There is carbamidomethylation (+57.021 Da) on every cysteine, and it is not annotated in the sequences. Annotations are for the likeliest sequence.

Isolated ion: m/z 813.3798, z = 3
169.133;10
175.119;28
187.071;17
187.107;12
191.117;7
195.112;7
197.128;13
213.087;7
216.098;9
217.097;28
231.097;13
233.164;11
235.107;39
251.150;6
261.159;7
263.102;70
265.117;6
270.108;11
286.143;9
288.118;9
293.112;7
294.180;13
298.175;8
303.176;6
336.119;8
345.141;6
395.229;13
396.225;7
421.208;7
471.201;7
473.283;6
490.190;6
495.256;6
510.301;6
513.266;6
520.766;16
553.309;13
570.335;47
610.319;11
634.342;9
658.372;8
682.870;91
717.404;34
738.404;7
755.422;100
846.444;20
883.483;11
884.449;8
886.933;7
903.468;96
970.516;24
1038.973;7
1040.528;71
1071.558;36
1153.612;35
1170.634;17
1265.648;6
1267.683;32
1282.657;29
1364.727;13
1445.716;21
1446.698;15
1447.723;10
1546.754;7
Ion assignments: [(175.12, "y1"), (187.07, "int GE"), (213.09, "int ET-H2O"), (216.10, "int NT"), (231.10, "int ET"), (235.11, "a2"), (251.15, "int LH"), (263.10, "b2"), (265.12, "int TY"), (270.11, "int GET-H2O"), (288.12, "int GET"), (293.11, "int YE"), (303.18, "y2"), (345.14, "int TEN"), (396.23, "int PGLQ"), (471.20, "int HGEF"), (473.28, "y4"), (520.77, "y9++"), (553.31, "y5-NH3"), (570.34, "y5"), (717.40, "y6"), (846.44, "y7"), (903.47, "y8"), (1040.53, "y9"), (1153.61, "y10"), (1282.66, "y11"), (1445.72, "y12"), (1546.75, "y13")]
Call: FDVGETENTYELHGEFPGLQR (confidence 0.99)
Modified residues: none | Elemental formula: C108H156N28O37 | Calculated mass: 2437.1186 Da | Share of listed intensity explained: 52% | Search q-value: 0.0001 | Protein match: 30 kDa heat shock protein (MMYC01_205495, A0A175W4N5) | Organism: Madurella mycetomatis
Further peaks fit a co-eluting peptide: FLPPVTSQPPAALMR (2+, m/z 812.95): b2 261.16, y6 658.37, y7 755.42, y8 883.48, y9 970.52, y10 1071.56, y11 1170.63, y12 1267.68, y13 1364.73

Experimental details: Species of origin: Madurella mycetomatis. Conditions of this sample: strain: MM55; material: mycelia; treatment: iron limitation; time: 7 days; medium: iron-deplete yeast nitrogen base with glucose and glutamine, pH 6.5; extract: SDS lysate, FASP tryptic digest. Enzyme: trypsin. The spectra come from Q Exactive, and fragmentation was by HCD.